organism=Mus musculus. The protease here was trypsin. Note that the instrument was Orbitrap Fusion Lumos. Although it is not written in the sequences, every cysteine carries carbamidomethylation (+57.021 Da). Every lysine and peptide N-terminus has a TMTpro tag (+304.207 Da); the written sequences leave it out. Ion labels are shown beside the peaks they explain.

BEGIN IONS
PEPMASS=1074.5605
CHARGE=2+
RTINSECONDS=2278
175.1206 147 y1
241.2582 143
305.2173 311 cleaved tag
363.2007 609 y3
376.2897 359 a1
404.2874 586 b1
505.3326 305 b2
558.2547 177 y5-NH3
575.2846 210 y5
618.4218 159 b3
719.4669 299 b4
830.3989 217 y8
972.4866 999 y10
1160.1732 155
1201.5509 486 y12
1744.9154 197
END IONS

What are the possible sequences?
VTLTLDNDAASPAPDTSR (prob. 99%)

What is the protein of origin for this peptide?
Contactin-associated protein like 5-1 (Cntnap5a, Q0V8T9), residues 462 to 479.

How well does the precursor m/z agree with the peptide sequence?
Calc. m/z 1074.5588, error +1.6 ppm.

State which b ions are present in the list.
b1, b2, b3 and b4.